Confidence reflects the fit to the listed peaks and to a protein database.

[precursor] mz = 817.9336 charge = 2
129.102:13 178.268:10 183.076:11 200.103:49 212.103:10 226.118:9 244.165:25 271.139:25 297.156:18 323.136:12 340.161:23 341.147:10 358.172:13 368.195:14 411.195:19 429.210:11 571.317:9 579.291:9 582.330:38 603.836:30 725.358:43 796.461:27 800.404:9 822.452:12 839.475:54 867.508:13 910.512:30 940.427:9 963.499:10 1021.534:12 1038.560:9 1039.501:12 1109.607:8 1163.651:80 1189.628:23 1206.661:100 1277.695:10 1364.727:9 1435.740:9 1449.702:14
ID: AQASAPAQAPK(carb)GAQAPK
Conf.: 90%
Calculated monoisotopic mass: 1633.8536 Da
Precursor mass error: -0.6 ppm
Explained intensity: 69%
Organism: Mus musculus
Order not fixed by the main ion series: A1-Q2, P10-K11, G12-A15, P16-K17
Fragment annotation:
129.10,y(1)-H2O
183.08,b(2)-NH3
200.10,b(2)
244.17,y(2)
271.14,b(3)
297.16,int. PAQ
340.16,b(4)-H2O
341.15,b(4)-NH3
358.17,b(4)
368.20,int. APAQ
411.20,b(5)-H2O
429.21,b(5)
571.32,y(6)
579.29,b(7)-H2O
603.84,y(12)++
725.36,b(8)
822.45,y(8)-NH3
839.48,y(8)
910.51,y(9)
1021.53,y(10)-NH3
1038.56,y(10)
1109.61,y(11)
1189.63,y(12)-NH3
1206.66,y(12)
1277.70,y(13)
1364.73,y(14)

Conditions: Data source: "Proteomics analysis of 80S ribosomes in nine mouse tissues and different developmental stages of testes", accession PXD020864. This sample is of Mus musculus origin. Experimental condition: material: kidney; time: adult; extract: 80S ribosome (monosome) proteins. Proteins were proteolysed with trypsin. The measurements used Orbitrap Fusion Lumos as the mass spectrometer and HCD for fragmentation.